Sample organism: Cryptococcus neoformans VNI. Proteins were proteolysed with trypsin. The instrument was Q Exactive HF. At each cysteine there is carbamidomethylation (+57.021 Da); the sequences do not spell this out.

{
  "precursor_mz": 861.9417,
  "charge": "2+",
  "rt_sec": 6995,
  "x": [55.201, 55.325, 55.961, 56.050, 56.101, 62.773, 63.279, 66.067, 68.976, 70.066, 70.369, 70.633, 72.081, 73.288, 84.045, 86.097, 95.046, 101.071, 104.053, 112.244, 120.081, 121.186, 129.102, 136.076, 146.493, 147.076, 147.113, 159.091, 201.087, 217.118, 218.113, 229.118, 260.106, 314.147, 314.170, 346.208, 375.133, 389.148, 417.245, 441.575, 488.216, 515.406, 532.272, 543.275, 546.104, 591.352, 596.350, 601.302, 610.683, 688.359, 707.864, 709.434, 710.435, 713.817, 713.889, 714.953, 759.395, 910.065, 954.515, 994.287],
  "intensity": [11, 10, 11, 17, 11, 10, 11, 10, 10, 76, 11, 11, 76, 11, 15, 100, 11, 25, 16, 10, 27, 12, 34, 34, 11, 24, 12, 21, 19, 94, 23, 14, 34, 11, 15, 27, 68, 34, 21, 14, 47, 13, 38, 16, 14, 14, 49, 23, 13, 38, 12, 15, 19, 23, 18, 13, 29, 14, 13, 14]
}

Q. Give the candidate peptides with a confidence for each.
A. {"VCDLISYIAGVDAKAQ": 0.99}

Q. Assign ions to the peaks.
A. 72.081 = imm(V); 84.045 = imm(Q-17); 86.097 = imm(L/I); 101.071 = imm(Q); 136.076 = imm(Y); 147.076 = y1; 201.087 = y2-17; 218.113 = y2; 229.118 = internal-DL; 260.106 = b2; 346.208 = y3; 375.133 = b3; 389.148 = internal-CDL; 417.245 = y4; 488.216 = b4; 532.272 = y5; 601.302 = b5; 688.359 = y7; 759.395 = y8